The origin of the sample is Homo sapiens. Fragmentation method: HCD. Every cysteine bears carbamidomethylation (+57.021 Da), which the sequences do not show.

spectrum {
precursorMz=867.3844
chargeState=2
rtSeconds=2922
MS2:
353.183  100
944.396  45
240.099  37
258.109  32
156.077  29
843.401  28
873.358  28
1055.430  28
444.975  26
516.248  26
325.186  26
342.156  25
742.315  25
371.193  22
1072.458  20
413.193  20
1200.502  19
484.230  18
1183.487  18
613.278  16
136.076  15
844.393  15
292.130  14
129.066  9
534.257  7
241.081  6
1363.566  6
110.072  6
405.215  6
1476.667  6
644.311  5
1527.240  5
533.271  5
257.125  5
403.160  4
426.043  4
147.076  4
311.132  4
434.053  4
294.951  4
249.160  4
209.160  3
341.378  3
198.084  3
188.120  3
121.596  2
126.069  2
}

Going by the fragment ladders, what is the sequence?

With a charge of 2+, the precursor at m/z 867.3844 amounts to 1732.754 Da as a neutral molecule.

y series, C-terminal residue first, counted from water plus a proton (19.018):
y1 156.077: +137.059 = H
y2 342.156: +186.079 = W
y3 413.193: +71.037 = A
y4 484.230: +71.037 = A
y5 613.278: +129.048 = E
y6 742.315: +129.037 = E
y7 873.358: +131.043 = M
y8 944.396: +71.038 = A
y9 1072.458: +128.062 = Q
y10 1200.502: +128.044 = Q
y11 1363.566: +163.064 = Y
y12 1476.667: +113.101 = L/I
Last y -> MH+ (whole peptide): 257.09 = possibly C(+57.02) + P, or E + Q

b ladder as read from the N-terminus, with a proton (1.007) as the base:
b2 258.109: +257.102 = possibly A + W, or C(+57.02) + P, or E + Q
b3 371.193: +113.084 = L/I
b4 534.257: +163.064 = Y

Result: [257.102]LYQQAMEEAAWH, incomplete where a mass is shown. L = Leu or Ile.

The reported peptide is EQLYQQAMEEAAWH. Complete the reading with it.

257.102 = EQ (calculated 257.101)
The peptide's calculated mass is 1732.752 Da.

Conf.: 0.99
Peak identities:
* 110.072 = imm. H
* 136.076 = imm. Y
* 156.077 = y1
* 240.099 = b2-H2O
* 241.081 = b2-NH3
* 257.125 = int(QQ)
* 258.109 = b2
* 292.130 = int(YQ)
* 342.156 = y2
* 353.183 = b3-H2O
* 371.193 = b3
* 405.215 = int(QLY)
* 413.193 = y3
* 484.230 = y4
* 516.248 = b4-H2O
* 533.271 = int(QLYQ)
* 534.257 = b4
* 613.278 = y5
* 644.311 = b5-H2O
* 742.315 = y6
* 843.401 = b7-H2O
* 844.393 = b7-NH3
* 873.358 = y7
* 944.396 = y8
* 1055.430 = y9-NH3
* 1072.458 = y9
* 1183.487 = y10-NH3
* 1200.502 = y10
* 1363.566 = y11
* 1476.667 = y12